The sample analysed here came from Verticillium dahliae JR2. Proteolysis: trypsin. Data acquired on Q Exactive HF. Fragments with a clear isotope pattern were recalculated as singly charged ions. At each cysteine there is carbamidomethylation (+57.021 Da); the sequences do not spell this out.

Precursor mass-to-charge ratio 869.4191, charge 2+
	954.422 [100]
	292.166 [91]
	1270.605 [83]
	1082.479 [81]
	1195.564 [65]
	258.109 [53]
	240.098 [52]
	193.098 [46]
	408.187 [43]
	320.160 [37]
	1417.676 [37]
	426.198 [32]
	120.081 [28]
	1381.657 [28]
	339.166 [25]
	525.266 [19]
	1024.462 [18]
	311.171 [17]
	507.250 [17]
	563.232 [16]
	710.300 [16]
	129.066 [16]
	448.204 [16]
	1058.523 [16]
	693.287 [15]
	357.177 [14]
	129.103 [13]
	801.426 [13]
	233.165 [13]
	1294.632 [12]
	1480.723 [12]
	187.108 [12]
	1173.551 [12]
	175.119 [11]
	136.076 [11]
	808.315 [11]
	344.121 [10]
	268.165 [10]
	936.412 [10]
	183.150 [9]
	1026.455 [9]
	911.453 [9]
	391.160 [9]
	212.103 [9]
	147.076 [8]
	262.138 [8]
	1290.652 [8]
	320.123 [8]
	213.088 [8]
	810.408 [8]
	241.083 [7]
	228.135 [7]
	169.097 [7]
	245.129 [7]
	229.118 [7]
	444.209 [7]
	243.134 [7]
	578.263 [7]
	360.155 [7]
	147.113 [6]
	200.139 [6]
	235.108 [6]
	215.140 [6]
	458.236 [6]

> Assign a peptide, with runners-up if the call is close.
EQVSVLGAPFFDADDK
Assignment confidence: 99%

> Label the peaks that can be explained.
y1 at 147.11, y2 at 262.14, y4 at 448.20, y5 at 563.23, y6 at 710.30, y8 at 954.42, y10 at 1082.48, y11 at 1195.56, y12 at 1294.63, y13 at 1381.66, y14 at 1480.72, b2 at 258.11, b3 at 357.18, b4 at 444.21, y1-H2O at 129.10, y8-H2O at 936.41, b2-H2O at 240.10, b2-NH3 at 241.08, b3-H2O at 339.17, b4-H2O at 426.20, b5-H2O at 525.27, internal-GA at 129.07, internal-AP at 169.10, internal-VS at 187.11, internal-QV-CO at 200.14, internal-QV at 228.14, internal-PF at 245.13, internal-PFFDA at 578.26, internal-PFFDAD at 693.29, imm F at 120.08

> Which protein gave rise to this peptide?
Histidine biosynthesis trifunctional protein (BJF96_g810, A0A2J8CGL9), residues 23 to 38.

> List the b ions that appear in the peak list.
b2, b3 and b4.

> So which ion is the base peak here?
The m/z 954.422 peak is y8, meaning the last 8 residues (PFFDADDK), charge 1+.

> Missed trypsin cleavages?
Zero.